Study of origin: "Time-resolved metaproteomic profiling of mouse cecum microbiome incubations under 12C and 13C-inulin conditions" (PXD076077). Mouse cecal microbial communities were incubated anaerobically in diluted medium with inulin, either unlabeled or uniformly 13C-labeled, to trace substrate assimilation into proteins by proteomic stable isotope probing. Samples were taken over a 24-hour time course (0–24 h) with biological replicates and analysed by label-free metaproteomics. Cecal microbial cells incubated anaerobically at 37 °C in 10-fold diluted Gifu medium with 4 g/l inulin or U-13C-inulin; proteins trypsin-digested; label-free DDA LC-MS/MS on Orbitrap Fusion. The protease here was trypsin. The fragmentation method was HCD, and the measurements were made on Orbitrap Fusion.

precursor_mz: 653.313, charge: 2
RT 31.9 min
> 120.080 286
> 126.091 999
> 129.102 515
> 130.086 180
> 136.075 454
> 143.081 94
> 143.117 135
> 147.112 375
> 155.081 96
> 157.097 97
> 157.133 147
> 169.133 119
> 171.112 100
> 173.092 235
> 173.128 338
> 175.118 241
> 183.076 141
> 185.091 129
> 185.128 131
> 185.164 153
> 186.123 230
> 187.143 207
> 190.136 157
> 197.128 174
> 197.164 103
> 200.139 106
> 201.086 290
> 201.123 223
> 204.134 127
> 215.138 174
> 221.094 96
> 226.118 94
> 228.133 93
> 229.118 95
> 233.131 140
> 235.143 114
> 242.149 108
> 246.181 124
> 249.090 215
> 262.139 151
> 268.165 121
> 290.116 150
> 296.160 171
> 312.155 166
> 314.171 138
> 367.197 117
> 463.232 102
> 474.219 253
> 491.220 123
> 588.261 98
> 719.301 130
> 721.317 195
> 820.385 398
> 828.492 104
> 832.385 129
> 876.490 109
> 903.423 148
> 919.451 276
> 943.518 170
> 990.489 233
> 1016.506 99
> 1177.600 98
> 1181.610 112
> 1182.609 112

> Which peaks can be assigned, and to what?
147.112 y1 +K, 262.139 y2 +D, 474.219 y4 +PD, 588.261 y5 +N, 719.301 y6 +M, 832.385 y7 +I, 903.423 y8 +A, 1016.506 y9 +L, 143.081 b2 +AA, 290.116 b3 +M[Oxidation], 129.102 y1-H2O, 130.086 y1-NH3, 226.118 b3-CH4SO

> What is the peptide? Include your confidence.
- AAM[Oxidation]LAIMNPDDK	99%

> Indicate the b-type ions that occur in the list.
b2 and b3.

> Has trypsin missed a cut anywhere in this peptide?
Count: 0.